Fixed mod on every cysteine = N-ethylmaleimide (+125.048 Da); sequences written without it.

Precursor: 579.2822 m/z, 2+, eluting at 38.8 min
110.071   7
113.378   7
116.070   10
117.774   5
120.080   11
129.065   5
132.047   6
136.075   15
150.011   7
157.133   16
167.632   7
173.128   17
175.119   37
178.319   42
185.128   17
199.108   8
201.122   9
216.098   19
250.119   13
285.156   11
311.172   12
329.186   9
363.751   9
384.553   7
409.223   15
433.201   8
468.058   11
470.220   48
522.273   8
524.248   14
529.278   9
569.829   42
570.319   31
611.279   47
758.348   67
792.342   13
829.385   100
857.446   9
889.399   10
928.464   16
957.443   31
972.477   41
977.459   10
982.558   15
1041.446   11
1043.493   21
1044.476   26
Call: LSQAFSDAYR
Chance of being right: 99%
Modifications: none
Chemical formula: C51H76N14O17
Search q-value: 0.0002
Order not fixed by the main ion series: A8-Y9
Peak labels: y7 (829.385); y6 (758.348); y8-H2O++ (470.220); y5 (611.279); y1 (175.119); y8 (957.443); y9 (1044.476); int SQ (216.098); a2 (173.128); Imm-Y (136.075); y3 (409.223); y4 (524.248); b3-H2O (311.172); Imm-F (120.080); b2 (201.122); b5-H2O (529.278); b3 (329.186)

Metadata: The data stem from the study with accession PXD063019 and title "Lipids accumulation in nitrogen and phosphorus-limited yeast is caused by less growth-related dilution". Organisms in this study: Yarrowia lipolytica and Rhodotorula toruloides. Sample conditions: strain: IFO0880; material: cells; method: label-free data-dependent acquisition, Orbitrap Fusion Lumos. Digestion: trypsin. The data were collected using HCD fragmentation.